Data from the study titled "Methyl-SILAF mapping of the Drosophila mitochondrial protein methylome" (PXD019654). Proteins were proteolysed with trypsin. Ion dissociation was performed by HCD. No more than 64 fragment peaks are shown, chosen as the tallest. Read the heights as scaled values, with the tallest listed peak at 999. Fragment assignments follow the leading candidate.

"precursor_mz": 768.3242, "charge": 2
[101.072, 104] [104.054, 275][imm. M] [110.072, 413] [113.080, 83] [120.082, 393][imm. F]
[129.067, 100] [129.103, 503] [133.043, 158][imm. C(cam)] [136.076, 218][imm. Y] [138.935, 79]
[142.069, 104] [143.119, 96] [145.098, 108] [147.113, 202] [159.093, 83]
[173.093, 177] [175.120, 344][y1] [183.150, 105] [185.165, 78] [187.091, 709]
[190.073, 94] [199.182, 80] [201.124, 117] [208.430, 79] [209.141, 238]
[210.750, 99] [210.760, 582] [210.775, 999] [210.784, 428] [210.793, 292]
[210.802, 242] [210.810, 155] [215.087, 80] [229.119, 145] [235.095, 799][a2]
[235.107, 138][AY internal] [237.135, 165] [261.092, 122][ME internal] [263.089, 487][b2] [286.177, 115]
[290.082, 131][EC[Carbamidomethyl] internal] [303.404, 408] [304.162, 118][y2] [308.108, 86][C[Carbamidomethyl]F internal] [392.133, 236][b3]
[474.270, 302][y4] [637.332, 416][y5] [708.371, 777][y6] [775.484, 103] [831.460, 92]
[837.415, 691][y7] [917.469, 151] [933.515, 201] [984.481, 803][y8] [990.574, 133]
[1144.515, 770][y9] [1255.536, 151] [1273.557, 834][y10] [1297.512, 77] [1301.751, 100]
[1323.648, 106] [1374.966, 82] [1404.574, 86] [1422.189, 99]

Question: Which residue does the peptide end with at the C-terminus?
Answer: R (arginine).

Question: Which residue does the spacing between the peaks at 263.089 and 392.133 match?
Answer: Delta = 129.044; match: glutamate (E) (residue mass 129.043).

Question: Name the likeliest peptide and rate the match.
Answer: MMEC[Carbamidomethyl]FEAYGLER - 99%

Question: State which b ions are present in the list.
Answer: b2 and b3.

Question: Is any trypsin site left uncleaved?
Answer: It has none.

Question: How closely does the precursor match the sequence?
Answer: The calculated value is m/z 768.3200, and the resulting error is +5.5 ppm.